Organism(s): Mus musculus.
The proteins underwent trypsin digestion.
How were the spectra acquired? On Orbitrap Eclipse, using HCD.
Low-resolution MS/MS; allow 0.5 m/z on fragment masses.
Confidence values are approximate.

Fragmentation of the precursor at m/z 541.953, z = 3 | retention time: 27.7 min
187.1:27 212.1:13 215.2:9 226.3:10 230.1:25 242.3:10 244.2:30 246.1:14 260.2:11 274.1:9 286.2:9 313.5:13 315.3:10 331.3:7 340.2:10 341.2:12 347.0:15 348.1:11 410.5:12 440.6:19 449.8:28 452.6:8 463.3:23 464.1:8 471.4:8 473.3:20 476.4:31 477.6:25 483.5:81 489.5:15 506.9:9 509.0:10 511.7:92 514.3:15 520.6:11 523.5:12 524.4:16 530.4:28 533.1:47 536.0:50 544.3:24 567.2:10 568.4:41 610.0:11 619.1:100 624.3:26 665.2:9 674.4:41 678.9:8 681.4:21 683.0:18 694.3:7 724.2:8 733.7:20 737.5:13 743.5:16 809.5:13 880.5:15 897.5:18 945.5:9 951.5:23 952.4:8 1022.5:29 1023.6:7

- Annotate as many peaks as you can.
  244.2 → y_2
315.3 → y_3
473.3 → y_5
544.3 → y_6
681.4 → y_7
809.5 → y_8
880.5 → y_9
951.5 → y_10
476.4 → y_10²⁺
1022.5 → y_11
511.7 → y_11²⁺
568.4 → y_12²⁺
619.1 → y_13²⁺
683.0 → y_14²⁺
733.7 → y_15²⁺
260.2 → b_3
463.3 → b_10-H2O²⁺
536.0 → prec-H2O³⁺
952.4 → y_10+i
1023.6 → y_11+i

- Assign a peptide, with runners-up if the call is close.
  {"SATQTIAAAQHAASAPK": "confident"}

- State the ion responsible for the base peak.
  Peak m/z 619.1 -> y_13²⁺: the last 13 residues (TIAAAQHAASAPK), charge 2+.

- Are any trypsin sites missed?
  Count: 0.

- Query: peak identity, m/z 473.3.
  The m/z 473.3 peak is y_5, meaning the last 5 residues (ASAPK), charge 1+.

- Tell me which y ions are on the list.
  y2, y3, y5, y6, y7, y8, y9, y10, y11, y12, y13, y14 and y15.